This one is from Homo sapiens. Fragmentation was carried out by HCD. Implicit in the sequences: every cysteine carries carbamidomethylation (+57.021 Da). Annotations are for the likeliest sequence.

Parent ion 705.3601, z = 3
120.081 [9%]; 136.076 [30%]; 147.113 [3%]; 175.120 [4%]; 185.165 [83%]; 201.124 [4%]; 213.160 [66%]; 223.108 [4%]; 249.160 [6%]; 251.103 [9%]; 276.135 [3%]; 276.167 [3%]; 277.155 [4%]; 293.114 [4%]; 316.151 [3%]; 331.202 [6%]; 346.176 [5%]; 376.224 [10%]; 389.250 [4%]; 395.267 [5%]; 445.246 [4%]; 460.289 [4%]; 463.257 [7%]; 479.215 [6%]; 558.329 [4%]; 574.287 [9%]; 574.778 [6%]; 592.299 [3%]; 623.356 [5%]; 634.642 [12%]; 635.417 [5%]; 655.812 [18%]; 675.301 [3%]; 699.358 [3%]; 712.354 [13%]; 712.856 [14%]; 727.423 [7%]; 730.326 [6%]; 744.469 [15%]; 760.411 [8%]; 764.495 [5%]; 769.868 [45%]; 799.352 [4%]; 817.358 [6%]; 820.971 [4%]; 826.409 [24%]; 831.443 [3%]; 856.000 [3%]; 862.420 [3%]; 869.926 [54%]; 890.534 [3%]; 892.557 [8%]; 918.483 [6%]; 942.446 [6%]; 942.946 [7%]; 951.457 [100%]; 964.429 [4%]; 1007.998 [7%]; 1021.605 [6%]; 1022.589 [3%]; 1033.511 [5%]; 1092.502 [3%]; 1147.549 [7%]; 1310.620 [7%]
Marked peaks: y1 +R at 175.120; y2 +T at 276.167; y3 +L at 389.250; y4 +A at 460.289; y5 +Y at 623.356; y6 +H at 760.411; y7 +A at 831.443; y8 +S at 918.483; y9 +D at 1033.511; y10 +N at 1147.549; y11 +Y at 1310.620; y11^2 at 655.812; y12^2 +L at 712.354; y13^2 +D at 769.868; y14^2 +L at 826.409; y15^2 +S at 869.926; y16^2 +Y at 951.457; y16^3 at 634.642; y17^2 +L at 1007.998; b2 +VL at 213.160; b3 +Y at 376.224; b4 +S at 463.257; y16-H2O^2 at 942.446; y16-NH3^2 at 942.946; b4-H2O at 445.246; b5-H2O at 558.329; a2 at 185.165; precursor-H2O^3 at 699.358; int(SL) at 201.124; int(YS-CO) at 223.108; int(LY-CO) at 249.160; int(YS) at 251.103; int(LY) at 277.155; int(SLD) at 316.151; int(YSLD) at 479.215; immonium Y at 136.076; y12^2 iso1 at 712.856
ID: VLYSLDLYNDSAHYALTR (confidence 0.99)
Mods: none
Theoretical neutral mass: 2113.0480 Da
Precursor error: +4.9 ppm
Intensity explained: 81%
Bond coverage: 17 of 17
Protein: Cytoplasmic FMR1-interacting protein 1 (CYFIP1, Q7L576)
Position in protein: 664-681
Species: Homo sapiens
Observed mass: 2113.058 Da